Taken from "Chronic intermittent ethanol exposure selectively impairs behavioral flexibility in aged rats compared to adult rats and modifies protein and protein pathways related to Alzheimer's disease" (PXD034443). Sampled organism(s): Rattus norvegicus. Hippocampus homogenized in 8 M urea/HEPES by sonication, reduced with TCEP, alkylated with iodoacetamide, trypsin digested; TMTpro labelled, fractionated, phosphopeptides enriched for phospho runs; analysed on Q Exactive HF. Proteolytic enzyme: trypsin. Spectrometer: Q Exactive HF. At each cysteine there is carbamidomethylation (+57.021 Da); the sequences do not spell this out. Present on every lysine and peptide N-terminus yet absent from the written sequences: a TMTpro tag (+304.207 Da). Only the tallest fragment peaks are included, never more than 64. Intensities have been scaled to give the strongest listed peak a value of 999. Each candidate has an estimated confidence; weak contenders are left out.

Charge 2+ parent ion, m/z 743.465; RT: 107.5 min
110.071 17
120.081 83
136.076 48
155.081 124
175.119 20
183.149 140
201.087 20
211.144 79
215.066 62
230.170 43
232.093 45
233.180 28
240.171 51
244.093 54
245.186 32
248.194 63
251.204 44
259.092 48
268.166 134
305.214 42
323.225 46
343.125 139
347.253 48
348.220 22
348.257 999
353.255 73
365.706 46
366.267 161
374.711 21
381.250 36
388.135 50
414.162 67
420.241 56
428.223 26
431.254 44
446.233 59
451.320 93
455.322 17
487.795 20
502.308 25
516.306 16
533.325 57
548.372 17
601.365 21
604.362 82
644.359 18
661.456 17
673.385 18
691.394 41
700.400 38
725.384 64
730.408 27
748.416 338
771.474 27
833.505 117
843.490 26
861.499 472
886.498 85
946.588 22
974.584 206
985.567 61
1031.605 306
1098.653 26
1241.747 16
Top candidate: DIASGLIGPLIL 50%; DLASGLIGPLLI 50%
Precursor neutral mass: 1484.915 Da
Marked peaks, assuming the first:
y2	245.186
internal-IGP	268.166
intact tag	305.214
internal-LIGP	381.250
b1	420.241
y4	455.322
b2	533.325
b3	604.362
b4-H2O	673.385
b4	691.394
b5-H2O	730.408
b5	748.416
a6	833.505
b6-H2O	843.490
b6	861.499
a7	946.588
b7	974.584
b8	1031.605
b10	1241.747